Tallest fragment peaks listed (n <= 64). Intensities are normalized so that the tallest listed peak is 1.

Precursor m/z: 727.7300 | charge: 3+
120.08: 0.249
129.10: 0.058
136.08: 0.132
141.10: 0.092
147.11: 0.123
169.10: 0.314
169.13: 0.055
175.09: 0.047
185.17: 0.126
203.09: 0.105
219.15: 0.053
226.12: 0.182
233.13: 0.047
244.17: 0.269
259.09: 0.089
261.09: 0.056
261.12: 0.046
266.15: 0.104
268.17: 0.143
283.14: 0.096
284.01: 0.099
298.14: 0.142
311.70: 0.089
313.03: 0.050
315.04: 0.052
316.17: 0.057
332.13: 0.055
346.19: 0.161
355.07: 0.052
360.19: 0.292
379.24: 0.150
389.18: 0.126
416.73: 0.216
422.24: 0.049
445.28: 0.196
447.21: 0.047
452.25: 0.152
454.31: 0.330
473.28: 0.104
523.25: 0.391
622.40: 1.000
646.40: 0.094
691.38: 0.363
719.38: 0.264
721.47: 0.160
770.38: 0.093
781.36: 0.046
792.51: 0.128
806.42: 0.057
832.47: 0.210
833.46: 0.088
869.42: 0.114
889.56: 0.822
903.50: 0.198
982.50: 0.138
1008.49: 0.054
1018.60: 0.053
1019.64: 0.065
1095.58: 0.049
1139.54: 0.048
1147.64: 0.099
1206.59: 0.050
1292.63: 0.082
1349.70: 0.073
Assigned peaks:
y1	147.11
y2	244.17
y4	454.31
y6	622.40
y6++	311.70
y7	721.47
y8	792.51
y9	889.56
y9++	445.28
y10	1018.60
y11	1147.64
b3	298.14
b5	523.25
b7	719.38
b8	832.47
b9	903.50
b12	1292.63
y1-H2O	129.10
a7	691.38
int(AP-CO)	141.10
int(AP)	169.10
int(AM-CO)	175.09
int(AM)	203.09
int(PQ)	226.12
int(EE)	259.09
int(ME)	261.09
int(PAP)	266.15
int(PAV)	268.17
int(IAM)	316.17
int(AME)	332.13
int(PAPL)	379.24
int(PQPV)	422.24
Leading candidate: PEAPQPVIAMEEPAVPAPLPK
Assignment confidence: very high, 99%
Mods: none | Bond coverage: 14 of 20 | Measured neutral mass: 2180.168 Da

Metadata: The sample was obtained from Homo sapiens. The experiment used HCD for fragmentation.